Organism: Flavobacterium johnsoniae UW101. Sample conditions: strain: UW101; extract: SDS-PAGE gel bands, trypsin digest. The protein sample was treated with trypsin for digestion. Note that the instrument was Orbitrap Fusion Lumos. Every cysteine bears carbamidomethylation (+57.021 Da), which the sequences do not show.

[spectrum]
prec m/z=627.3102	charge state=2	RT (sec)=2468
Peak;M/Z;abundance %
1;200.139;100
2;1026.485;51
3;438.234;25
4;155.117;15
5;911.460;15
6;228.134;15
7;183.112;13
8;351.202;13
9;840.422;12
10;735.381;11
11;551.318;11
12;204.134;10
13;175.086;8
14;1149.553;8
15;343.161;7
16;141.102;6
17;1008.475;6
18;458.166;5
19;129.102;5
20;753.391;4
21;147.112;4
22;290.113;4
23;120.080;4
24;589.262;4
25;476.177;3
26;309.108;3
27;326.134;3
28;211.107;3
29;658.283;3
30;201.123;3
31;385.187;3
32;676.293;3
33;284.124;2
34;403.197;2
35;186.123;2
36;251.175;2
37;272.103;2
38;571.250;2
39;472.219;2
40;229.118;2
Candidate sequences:
* NIDASW(+15.99)LSFGK - very likely, 90%
Mods: oxidation on W6; Calculated monoisotopic mass: 1252.6088 Da; Precursor mass error: -2.4 ppm; From protein: SusC-like TonB-dependent receptor (Fjoh_0403, A5FMY7); Residues: 683-693; Residues whose order the peaks leave open: N1-I2
Identified fragments: y1 +K (147.112); y2 +G (204.134); y3 +F (351.202); y4 +S (438.234); y5 +L (551.318); y6 +W(+15.99) (753.391); y7 +S (840.422); y8 +A (911.460); y9 +D (1026.485); b2 +NI (228.134); b3 +D (343.161); y1-H2O (129.102); y2-H2O (186.123); y6-H2O (735.381); y9-H2O (1008.475); b2-NH3 (211.107); b3-NH3 (326.134); a2 (200.139); internal LS-H2O (183.112); internal LS (201.123); internal ID (229.118); internal SW(+15.99)-H2O (272.103); internal SW(+15.99) (290.113); internal SW(+15.99)L-H2O (385.187); internal SW(+15.99)L (403.197); internal DASW(+15.99) (476.177); imm F (120.080)